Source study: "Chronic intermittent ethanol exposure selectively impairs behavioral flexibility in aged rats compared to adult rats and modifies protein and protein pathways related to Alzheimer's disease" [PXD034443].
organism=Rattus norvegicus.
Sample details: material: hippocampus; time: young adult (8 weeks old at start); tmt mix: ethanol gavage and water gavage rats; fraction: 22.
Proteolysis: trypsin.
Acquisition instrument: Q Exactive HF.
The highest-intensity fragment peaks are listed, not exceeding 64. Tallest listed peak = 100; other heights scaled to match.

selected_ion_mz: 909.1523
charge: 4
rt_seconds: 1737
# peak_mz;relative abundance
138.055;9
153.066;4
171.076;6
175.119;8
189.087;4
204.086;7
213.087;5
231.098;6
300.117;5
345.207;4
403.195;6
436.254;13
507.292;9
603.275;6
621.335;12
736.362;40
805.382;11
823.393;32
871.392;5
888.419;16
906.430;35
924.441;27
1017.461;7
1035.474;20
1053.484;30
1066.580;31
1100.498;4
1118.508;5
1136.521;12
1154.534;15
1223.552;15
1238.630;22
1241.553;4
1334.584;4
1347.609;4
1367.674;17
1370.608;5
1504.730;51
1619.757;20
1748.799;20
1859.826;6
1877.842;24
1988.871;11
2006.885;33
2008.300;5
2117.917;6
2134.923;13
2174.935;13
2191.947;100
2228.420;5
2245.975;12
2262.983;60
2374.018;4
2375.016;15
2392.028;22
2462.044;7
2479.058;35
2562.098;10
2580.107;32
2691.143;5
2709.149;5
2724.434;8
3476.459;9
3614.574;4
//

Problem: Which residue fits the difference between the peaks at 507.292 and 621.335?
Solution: The separation is 114.043, consistent with asparagine (N) at residue mass 114.043.

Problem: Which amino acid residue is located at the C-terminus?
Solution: Arginine (R)

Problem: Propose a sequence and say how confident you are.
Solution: (tmtpro)-MANDSTETSEAGEEEEDHEGDSENK(tmtpro)ER
Confidence: secure, 99%

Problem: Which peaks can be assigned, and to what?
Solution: y1 175.119, y6 1066.580, y8 1238.630, y9 1367.674, y10 1504.730, y11 1619.757, y12 1748.799, y13 1877.842, y14 2006.885, b1 436.254, b2 507.292, b3 621.335, b4 736.362, b5 823.393, b6 924.441, b7 1053.484, b8 1154.534, b9 1241.553, b10 1370.608, y13-H2O 1859.826, y14-H2O 1988.871, y15-H2O 2117.917, y16-H2O 2174.935, y17-H2O 2245.975, y18-H2O 2375.016, y19-H2O 2462.044, b5-H2O 805.382, b6-H2O 906.430, b7-H2O 1035.474, b8-H2O 1136.521, b9-H2O 1223.552, internal ST-H2O 171.076, internal ST 189.087, internal TE-H2O 213.087, internal TE 231.098